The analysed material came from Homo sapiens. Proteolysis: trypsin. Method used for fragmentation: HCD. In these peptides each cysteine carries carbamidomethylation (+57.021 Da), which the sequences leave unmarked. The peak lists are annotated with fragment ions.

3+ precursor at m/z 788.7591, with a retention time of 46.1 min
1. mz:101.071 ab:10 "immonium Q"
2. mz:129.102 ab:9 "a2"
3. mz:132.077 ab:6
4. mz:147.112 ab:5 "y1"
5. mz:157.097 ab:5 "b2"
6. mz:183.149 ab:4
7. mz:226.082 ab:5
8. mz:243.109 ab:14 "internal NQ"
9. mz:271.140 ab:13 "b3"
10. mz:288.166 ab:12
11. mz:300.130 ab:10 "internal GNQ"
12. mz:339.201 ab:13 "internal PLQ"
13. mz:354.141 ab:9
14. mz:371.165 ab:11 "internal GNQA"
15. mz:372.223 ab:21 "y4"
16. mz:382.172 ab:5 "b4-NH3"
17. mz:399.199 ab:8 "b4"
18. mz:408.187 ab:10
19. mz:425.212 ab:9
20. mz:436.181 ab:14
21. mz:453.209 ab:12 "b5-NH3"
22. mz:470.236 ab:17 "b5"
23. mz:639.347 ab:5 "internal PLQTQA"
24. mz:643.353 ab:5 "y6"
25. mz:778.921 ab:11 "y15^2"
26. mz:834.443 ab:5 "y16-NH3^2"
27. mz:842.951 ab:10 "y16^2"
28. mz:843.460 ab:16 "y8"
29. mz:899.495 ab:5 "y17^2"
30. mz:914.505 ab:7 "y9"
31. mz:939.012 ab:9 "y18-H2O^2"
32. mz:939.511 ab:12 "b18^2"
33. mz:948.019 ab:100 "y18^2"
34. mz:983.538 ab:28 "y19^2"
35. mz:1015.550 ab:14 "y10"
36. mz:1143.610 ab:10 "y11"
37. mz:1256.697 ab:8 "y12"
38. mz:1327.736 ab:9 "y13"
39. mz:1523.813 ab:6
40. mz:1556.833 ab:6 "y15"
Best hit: VGNQAPLQTQALQTASLRDGPAK - 0.99
Modified residues: none
Calculated mass: 2363.2557 Da
Error: -0.1 ppm
Backbone bonds with an ion: 17 of 22
Protein's organism: Homo sapiens
Order not shown by the fragments: V1-G2, T9-Q10, S16-L17, G20-A22